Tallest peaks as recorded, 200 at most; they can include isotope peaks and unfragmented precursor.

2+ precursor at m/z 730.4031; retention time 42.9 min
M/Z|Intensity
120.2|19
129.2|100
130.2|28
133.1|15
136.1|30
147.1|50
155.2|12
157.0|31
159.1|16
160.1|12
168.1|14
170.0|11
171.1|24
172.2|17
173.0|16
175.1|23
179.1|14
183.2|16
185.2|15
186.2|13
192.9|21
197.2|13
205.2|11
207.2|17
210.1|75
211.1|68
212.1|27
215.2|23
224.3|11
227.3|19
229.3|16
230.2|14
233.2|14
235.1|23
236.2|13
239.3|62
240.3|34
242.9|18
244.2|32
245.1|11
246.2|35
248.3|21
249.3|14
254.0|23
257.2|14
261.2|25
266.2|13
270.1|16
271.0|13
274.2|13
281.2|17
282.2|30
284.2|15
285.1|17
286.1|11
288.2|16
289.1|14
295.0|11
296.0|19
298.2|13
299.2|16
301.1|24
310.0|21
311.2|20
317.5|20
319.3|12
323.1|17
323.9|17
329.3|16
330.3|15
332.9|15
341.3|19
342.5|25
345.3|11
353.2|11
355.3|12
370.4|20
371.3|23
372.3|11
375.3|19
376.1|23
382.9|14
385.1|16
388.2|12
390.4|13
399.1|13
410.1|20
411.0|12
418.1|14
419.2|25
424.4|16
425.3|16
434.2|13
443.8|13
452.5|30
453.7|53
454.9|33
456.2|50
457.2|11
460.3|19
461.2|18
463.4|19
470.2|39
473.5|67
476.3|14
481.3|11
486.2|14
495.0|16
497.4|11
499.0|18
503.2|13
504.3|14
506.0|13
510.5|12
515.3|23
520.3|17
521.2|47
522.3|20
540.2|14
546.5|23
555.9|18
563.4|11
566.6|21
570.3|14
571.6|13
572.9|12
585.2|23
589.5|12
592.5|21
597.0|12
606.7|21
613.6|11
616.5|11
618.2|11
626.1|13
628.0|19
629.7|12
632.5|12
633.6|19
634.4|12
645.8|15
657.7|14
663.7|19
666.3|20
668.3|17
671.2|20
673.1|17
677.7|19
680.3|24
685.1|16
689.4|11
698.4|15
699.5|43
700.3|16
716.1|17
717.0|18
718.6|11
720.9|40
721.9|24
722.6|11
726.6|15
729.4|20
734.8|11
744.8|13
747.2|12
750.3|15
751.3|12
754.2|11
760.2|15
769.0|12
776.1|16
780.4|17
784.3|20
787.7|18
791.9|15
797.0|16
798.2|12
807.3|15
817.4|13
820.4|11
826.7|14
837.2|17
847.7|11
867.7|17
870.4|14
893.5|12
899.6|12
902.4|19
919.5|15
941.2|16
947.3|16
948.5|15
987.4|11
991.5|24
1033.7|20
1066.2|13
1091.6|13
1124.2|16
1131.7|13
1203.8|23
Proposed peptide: QKITSWMEPIVK [0.99]
Modifications: none | Precursor mass error: +0.8 ppm | Intensity explained: 10% | Backbone bonds with an ion: 5 of 11 | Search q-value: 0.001 | Species: Homo sapiens
Assigned peaks: {"129.2": "y1-H2O+", "147.1": "y1+", "159.1": "immonium W", "239.3": "b2-H2O+", "246.2": "y2+", "257.2": "b2+", "353.2": "b3-NH3+", "456.2": "y4+", "457.2": "y4+ isotope", "902.4": "y7+", "1203.8": "y10+"}

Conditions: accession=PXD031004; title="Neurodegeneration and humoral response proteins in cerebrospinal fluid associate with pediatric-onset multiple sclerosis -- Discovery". Organism of origin: Homo sapiens. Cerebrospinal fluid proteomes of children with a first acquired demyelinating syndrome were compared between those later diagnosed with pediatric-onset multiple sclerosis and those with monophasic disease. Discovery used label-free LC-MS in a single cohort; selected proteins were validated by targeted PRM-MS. Conditions of this sample: material: cerebrospinal fluid; time: first demyelinating attack. Protease used: trypsin. Analysis was carried out on Orbitrap Fusion. Fragment tolerance: 0.5 m/z.